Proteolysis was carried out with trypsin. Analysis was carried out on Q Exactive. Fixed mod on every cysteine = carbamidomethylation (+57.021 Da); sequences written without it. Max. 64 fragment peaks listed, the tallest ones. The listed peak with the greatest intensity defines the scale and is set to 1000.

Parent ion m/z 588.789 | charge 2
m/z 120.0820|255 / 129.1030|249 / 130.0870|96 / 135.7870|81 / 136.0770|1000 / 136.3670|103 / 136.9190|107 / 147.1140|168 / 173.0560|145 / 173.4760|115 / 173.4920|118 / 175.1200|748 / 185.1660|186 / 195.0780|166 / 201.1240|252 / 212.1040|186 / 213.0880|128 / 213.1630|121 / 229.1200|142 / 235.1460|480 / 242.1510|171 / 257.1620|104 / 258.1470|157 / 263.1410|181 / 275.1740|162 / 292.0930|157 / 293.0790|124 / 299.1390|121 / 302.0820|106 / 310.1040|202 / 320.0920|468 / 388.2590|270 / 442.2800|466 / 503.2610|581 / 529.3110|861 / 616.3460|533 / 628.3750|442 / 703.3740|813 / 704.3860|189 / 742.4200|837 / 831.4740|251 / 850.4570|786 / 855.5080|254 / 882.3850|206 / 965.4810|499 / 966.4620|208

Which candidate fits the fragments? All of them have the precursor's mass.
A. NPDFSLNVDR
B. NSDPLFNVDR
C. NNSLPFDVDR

NPDFSLNVDR, candidate A. Matches (b and y ions) = 7 for A, 2 for B and 1 for C.

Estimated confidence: confident
Assigned peaks: y(1) at 175.1200, y(4) at 503.2610, y(5) at 616.3460, y(6) at 703.3740, y(7) at 850.4570, y(8) at 965.4810, b(2) at 212.1040, b(2)-NH3 at 195.0780, b(3)-NH3 at 310.1040, a(3) at 299.1390, Imm-F at 120.0820